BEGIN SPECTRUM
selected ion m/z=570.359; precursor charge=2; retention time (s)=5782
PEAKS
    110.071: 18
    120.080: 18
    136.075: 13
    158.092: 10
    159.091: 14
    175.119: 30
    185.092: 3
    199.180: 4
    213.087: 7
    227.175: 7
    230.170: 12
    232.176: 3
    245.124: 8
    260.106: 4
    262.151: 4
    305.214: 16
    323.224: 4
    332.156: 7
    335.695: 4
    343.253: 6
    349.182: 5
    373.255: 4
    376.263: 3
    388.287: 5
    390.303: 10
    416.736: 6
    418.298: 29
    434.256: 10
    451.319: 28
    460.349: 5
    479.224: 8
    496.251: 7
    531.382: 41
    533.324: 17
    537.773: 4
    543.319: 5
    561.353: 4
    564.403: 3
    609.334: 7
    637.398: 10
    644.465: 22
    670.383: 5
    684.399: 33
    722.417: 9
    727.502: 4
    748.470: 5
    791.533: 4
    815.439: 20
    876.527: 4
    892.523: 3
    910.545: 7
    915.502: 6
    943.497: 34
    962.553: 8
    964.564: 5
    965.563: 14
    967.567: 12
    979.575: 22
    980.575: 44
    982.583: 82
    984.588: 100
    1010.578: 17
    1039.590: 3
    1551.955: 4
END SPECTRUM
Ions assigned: imm(F) at 120.080; y1-NH3 at 158.092; y1 at 175.119; y2-NH3 at 245.124; y2 at 262.151; intact tag at 305.214; y3-NH3 at 332.156; y3 at 349.182; a1 at 390.303; b1 at 418.298; y4-NH3 at 479.224; y4 at 496.251; b2 at 531.382; prec-H2O(2+) at 561.353; y5 at 609.334; b3 at 644.465; y6 at 722.417; b4 at 791.533
Peptide: [TMTpro]-ILIFSSR
Est. probability: 99%
Mods: a TMTpro tag on the N-terminus
Molecular formula: C47[13C]7H91N11[15N]2O13
Monoisotopic mass: 1138.7035 Da
Share of listed intensity explained: 27%
Order not fixed by the main ion series: none

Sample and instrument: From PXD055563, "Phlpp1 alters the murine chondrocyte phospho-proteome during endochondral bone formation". The specimen is from Mus musculus. Sample conditions: material: chondrocytes; extract: total protein (unenriched); fraction: 02. Cleavage enzyme: trypsin. Data acquired on Orbitrap Fusion Lumos.